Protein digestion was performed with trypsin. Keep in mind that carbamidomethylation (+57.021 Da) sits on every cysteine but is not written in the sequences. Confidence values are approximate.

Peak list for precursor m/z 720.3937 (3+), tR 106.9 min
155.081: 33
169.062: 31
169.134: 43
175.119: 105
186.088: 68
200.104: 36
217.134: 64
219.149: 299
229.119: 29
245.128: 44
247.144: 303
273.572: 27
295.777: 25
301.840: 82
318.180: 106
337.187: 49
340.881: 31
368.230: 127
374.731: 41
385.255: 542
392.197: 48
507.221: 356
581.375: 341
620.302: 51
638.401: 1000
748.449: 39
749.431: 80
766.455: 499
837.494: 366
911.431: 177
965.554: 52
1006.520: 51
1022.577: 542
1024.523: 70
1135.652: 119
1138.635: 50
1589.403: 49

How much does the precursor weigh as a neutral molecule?
Neutral mass: 2158.159 Da; formula: (m/z − 1.00728) × 3.

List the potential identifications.
VFASPFFDLLGQAQGPVPLR (confidence 99%)

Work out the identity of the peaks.
638.401: y6, 385.255: y3, 1022.577: y10, 766.455: y7, 837.494: y8, 507.221: int(PFFD), 581.375: y5, 247.144: b2, 219.149: a2, 911.431: b8, 368.230: y3-NH3, 1135.652: y11, 318.180: b3, 175.119: y1, 749.431: y7-NH3, 1024.523: b9, 186.088: int(GQ), 217.134: int(PF-CO), 965.554: y9, 392.197: int(PFF), 245.128: int(PF), 200.104: int(QA), 155.081: int(GP), 229.119: int(DL)

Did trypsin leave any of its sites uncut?
No.

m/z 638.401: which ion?
The ion at m/z 638.401 is y6, corresponding to the last 6 residues (GPVPLR), charge 1+.

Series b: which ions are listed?
b2, b3, b8 and b9.